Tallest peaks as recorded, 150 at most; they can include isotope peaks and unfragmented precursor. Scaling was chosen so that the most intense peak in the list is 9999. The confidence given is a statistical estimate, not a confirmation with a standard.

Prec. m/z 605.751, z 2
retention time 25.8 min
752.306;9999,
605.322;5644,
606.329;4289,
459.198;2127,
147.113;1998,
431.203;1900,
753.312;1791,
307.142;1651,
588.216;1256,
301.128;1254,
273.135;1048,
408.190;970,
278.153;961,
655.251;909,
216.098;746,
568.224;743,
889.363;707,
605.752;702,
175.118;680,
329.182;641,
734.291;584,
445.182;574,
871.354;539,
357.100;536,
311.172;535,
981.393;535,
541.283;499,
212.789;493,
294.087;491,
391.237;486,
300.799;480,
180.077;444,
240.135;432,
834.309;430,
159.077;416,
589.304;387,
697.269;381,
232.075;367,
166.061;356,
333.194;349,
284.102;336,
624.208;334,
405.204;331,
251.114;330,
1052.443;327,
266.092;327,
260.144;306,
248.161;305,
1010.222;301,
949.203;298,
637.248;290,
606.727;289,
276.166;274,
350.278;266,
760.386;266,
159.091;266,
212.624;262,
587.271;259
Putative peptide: SAYHPSC(+57.02)TC(+57.02)K
Conf.: high
Competing matches: none close
Modifications: carbamidomethylation on C7 and carbamidomethylation on C9 | Formula: C49H75N15O17S2 | Explained intensity: 52% | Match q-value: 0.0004 | Order not fixed by the main ion series: S1-A2
Peak assignments: 147.113: y1, 307.142: y2, 408.190: y3, 568.224: y4, 655.251: y5, 752.306: y6, 889.363: y7, 445.182: y7++, 159.077: b2, 459.198: b4, 637.248: y5-H2O, 734.291: y6-H2O, 871.354: y7-H2O, 431.203: a4, 605.752: parent++, 273.135: int(YH-CO), 301.128: int(YH), 753.312: y6 M+1

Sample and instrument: The sample was obtained from Rattus norvegicus. Protein digestion was performed with trypsin. The spectra come from Q Exactive, and fragmentation was by HCD.